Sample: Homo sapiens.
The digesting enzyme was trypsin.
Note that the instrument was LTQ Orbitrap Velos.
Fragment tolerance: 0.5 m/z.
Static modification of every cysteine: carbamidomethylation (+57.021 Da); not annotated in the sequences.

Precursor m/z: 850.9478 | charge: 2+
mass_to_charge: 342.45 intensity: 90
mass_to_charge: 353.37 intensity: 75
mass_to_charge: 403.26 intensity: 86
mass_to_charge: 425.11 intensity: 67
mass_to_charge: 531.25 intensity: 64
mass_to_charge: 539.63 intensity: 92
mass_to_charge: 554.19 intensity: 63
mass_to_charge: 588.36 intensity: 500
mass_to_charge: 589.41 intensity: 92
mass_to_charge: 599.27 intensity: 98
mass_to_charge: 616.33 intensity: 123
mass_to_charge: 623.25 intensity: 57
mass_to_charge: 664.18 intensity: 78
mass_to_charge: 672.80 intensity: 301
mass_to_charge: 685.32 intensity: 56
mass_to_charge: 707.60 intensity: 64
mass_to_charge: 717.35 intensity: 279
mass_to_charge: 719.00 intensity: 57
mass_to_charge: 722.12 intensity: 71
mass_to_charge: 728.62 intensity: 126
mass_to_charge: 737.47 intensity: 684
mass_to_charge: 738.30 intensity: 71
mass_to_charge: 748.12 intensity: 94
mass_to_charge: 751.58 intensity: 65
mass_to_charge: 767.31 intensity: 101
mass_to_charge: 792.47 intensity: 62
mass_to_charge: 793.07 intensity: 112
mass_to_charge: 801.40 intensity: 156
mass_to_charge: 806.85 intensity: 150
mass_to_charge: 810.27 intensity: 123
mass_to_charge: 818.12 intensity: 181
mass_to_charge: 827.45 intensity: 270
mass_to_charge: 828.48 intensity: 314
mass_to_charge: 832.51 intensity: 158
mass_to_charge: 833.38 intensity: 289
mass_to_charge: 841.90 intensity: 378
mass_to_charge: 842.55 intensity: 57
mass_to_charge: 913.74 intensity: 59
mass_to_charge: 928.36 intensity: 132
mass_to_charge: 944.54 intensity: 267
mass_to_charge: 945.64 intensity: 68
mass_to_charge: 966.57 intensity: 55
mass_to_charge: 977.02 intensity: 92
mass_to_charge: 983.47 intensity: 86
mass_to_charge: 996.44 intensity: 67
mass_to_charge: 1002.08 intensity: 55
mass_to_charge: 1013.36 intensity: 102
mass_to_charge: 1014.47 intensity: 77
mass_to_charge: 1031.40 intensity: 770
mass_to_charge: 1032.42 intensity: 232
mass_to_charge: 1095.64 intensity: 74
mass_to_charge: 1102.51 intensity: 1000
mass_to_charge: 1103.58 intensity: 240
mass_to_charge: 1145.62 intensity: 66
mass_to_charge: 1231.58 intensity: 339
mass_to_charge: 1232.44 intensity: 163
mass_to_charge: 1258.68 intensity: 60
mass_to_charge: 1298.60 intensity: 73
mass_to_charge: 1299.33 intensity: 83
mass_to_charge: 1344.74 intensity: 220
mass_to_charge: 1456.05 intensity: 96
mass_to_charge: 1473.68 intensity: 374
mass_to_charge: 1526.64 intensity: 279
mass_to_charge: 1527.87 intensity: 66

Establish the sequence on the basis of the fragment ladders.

The uncharged mass of the precursor at m/z 850.9478 (2+) is 1699.881 Da.

We read the y series from the C-terminus, starting from water plus a proton (19.018):
y? 403.26: +384.24 = a gap that this step does not resolve
y? 531.25: +127.99 = K/Q
y? 588.36: +57.11 = G
y? 717.35: +128.99 = E
y? 944.54: +227.19 = tentatively A + R, or K/Q + V, or L/I + N, order unknown
y? 1031.40: +86.86 = S
y? 1102.51: +71.11 = A
y? 1231.58: +129.07 = E
y? 1344.74: +113.16 = L/I
y? 1473.68: +128.94 = E
Remainder from the last y ion to MH+: 227.21 = tentatively A + R, or K/Q + V, or L/I + N, order unknown

b series, N-terminal residue first, counted from a proton (1.007):
b? 599.27: +598.26 = a gap that this step does not resolve
b? 1298.60: +699.33 = a gap that this step does not resolve
b? 1526.64: +228.04 = tentatively D + L/I, or E + V, or M + P, or N + N, order unknown
Gap from the last b ion to MH+ - H2O: 156.24 = R

What the steps support is [gap 227.21]ELEAS[gap 227.19]EG(K/Q)[gap 228.04]R; they leave the rest open. L is written for L/I.

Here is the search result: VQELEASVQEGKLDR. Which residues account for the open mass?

The gap of 227.21 is VQ, calculated 227.127.
The gap of 227.19 is VQ, calculated 227.127.
The gap of 228.04 is LD, calculated 228.111.
Its calculated mass is 1699.874 Da, and the precursor gives 1699.881.

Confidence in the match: secure
Assigned peaks: 403.26 -> y(3), 531.25 -> y(4), 588.36 -> y(5), 717.35 -> y(6), 944.54 -> y(8), 1031.40 -> y(9), 1102.51 -> y(10), 1231.58 -> y(11), 616.33 -> y(11)^2, 1344.74 -> y(12), 672.80 -> y(12)^2, 1473.68 -> y(13), 737.47 -> y(13)^2, 801.40 -> y(14)^2, 599.27 -> b(5), 1298.60 -> b(12), 1526.64 -> b(14), 827.45 -> y(7)-H2O, 792.47 -> y(14)-H2O^2, 966.57 -> b(9)-H2O, 1095.64 -> b(10)-H2O, 841.90 -> p-H2O^2, 589.41 -> y(5) isotope, 945.64 -> y(8) isotope, 1032.42 -> y(9) isotope, 1103.58 -> y(10) isotope, 1232.44 -> y(11) isotope